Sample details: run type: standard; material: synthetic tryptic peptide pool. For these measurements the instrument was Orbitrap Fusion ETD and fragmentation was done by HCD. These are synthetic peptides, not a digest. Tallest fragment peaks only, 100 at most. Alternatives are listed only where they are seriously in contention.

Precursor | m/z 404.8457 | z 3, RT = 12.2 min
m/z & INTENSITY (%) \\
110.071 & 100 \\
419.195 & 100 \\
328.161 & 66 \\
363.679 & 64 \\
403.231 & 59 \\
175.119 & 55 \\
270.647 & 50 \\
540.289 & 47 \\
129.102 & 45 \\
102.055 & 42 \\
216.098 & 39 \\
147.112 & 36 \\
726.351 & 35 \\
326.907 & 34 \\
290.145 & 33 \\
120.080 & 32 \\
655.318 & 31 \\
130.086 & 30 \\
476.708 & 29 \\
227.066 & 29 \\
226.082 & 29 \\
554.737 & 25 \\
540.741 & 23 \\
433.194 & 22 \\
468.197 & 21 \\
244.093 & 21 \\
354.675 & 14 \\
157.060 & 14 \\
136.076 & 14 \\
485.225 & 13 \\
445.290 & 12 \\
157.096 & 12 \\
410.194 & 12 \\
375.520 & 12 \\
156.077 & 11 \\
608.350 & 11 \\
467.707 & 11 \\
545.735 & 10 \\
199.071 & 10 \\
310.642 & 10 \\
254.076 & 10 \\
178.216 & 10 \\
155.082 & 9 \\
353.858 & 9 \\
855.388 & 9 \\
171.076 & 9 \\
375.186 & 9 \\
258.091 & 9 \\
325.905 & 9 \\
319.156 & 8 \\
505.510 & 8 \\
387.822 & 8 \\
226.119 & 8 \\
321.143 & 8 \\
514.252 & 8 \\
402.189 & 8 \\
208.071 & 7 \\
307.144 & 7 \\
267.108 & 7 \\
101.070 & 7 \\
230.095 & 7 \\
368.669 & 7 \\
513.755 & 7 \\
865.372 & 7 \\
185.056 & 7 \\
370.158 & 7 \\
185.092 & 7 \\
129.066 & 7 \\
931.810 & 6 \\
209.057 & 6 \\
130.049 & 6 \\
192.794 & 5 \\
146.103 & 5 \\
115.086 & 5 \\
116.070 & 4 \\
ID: NENEADHLDR, very high, 99%
Modifications: none | Theoretical neutral mass: 1211.5167 Da | Error: -1.2 ppm | Explained intensity: 59% | Bond coverage: 8 of 9 | Cleavage: one end was not made by the enzyme
Matched peaks:
m/z 175.119: y1 +R
m/z 290.145: y2 +D
m/z 403.231: y3 +L
m/z 540.289: y4 +H
m/z 270.647: y4²⁺
m/z 655.318: y5 +D
m/z 328.161: y5²⁺
m/z 726.351: y6 +A
m/z 363.679: y6²⁺
m/z 855.388: y7 +E
m/z 485.225: y8²⁺ +N
m/z 244.093: b2 +NE
m/z 319.156: y5-H2O²⁺
m/z 354.675: y6-H2O²⁺
m/z 419.195: y7-H2O²⁺
m/z 476.708: y8-NH3²⁺
m/z 540.741: y9-H2O²⁺
m/z 226.082: b2-H2O
m/z 227.066: b2-NH3
m/z 216.098: a2
m/z 102.055: E immonium
m/z 110.071: H immonium